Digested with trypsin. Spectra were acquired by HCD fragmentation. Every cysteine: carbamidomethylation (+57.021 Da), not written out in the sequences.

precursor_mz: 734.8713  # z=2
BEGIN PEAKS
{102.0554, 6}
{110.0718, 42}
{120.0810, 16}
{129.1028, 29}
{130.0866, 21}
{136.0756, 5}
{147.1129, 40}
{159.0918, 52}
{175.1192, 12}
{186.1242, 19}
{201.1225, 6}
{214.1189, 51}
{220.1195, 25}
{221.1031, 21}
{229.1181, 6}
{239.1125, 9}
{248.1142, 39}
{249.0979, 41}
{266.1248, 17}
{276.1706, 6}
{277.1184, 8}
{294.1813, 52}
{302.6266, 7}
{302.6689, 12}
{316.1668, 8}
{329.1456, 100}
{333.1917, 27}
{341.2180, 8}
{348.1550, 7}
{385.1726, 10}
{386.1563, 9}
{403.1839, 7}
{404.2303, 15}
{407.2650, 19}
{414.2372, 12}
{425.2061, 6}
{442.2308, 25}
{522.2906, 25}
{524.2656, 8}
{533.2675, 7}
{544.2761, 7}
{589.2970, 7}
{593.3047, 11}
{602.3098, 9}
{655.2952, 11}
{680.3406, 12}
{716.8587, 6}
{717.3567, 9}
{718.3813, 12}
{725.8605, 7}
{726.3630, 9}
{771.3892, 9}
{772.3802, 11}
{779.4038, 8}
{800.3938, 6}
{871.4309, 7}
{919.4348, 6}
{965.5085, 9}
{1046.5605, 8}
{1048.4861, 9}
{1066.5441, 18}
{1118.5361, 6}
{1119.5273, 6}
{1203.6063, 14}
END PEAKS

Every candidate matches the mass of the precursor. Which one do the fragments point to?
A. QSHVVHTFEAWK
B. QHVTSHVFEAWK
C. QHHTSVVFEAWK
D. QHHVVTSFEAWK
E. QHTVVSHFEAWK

C, QHHTSVVFEAWK. Looking at matched b and y ions, we get 5 for A, 9 for B, 12 for C, 10 for D and 8 for E.

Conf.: secure, 99%
Peaks accounted for: 147.1129 [y1], 333.1917 [y2], 404.2303 [y3], 533.2675 [y4], 680.3406 [y5], 779.4038 [y6], 965.5085 [y8], 1066.5441 [y9], 1203.6063 [y10], 602.3098 [y10²⁺], 266.1248 [b2], 403.1839 [b3], 129.1028 [y1-H2O], 130.0866 [y1-NH3], 316.1668 [y2-NH3], 593.3047 [y10-H2O²⁺], 248.1142 [b2-H2O], 249.0979 [b2-NH3], 385.1726 [b3-H2O], 386.1563 [b3-NH3], 771.3892 [b7-H2O], 772.3802 [b7-NH3], 919.4348 [b8-NH3], 1048.4861 [b9-NH3], 1118.5361 [b10-H2O], 1119.5273 [b10-NH3], 725.8605 [p-H2O²⁺], 726.3630 [p-NH3²⁺], 221.1031 [internal-HT-H2O], 239.1125 [internal-HT], 277.1184 [internal-FE], 348.1550 [internal-FEA], 102.0554 [E immonium], 110.0718 [H immonium], 120.0810 [F immonium], 159.0918 [W immonium]